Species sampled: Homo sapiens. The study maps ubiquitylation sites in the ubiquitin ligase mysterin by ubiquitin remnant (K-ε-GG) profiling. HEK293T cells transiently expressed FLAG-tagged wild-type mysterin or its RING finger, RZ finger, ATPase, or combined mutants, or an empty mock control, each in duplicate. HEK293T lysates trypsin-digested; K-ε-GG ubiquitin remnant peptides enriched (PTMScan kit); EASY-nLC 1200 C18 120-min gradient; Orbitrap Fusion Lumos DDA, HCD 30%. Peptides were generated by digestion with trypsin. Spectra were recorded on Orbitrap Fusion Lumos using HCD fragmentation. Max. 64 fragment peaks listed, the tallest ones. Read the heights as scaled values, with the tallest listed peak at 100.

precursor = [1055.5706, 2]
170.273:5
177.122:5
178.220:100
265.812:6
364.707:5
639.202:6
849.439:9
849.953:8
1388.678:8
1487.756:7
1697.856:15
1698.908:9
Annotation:
y12 1388.678
y13 1487.756
y15 1697.856
y15^2 849.439
Best candidate: GK[+114.0429]LPIVNDC[+57.0215]DELVAIIAR (60%) or another sequence or form (40%)
Neutral mass: 2109.127 Da